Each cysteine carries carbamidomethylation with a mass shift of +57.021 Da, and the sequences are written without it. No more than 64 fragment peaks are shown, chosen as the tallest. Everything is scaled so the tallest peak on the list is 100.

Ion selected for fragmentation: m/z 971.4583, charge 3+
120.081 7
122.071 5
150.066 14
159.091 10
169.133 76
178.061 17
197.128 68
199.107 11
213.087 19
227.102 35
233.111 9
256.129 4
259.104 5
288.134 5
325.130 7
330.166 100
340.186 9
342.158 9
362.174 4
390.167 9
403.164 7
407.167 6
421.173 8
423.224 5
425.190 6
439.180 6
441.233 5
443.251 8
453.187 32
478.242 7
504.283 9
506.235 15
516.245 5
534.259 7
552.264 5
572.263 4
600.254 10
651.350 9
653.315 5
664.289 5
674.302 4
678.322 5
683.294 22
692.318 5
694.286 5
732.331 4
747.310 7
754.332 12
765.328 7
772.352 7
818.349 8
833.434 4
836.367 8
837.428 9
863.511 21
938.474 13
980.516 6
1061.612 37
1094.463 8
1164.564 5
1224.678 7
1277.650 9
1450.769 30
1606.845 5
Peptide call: TATM(+15.99)LCAASGNPDPEITWFKDFLPVD, highly likely, 90%
Modified residues: oxidation on M4
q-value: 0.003
Precursor neutral mass: 2911.353 Da
Termini: one end was not made by the enzyme
Peak annotations: 120.081 [F immonium], 159.091 [W immonium], 233.111 [y2], 256.129 [b3-H2O], 259.104 [int. SGN], 330.166 [y3], 340.186 [int. PEI], 362.174 [int. TM(+15.99)L], 403.164 [b4-H2O], 421.173 [b4], 439.180 [int. PDPE], 441.233 [int. PEIT], 443.251 [y4], 504.283 [int. KDFL], 516.245 [b5-H2O], 534.259 [b5], 552.264 [int. PDPEI], 653.315 [int. PDPEIT], 694.286 [b6], 747.310 [b7-H2O], 765.328 [b7], 818.349 [b8-H2O], 833.434 [y7], 836.367 [b8], 980.516 [y8], 1094.463 [b11], 1606.845 [y13]

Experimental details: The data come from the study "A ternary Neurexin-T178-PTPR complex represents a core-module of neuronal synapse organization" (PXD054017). The study covers Mus musculus and Rattus norvegicus. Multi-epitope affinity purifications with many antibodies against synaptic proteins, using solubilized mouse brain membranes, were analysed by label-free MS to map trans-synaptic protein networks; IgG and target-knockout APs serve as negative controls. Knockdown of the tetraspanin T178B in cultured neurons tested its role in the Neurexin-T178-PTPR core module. Digest: trypsin.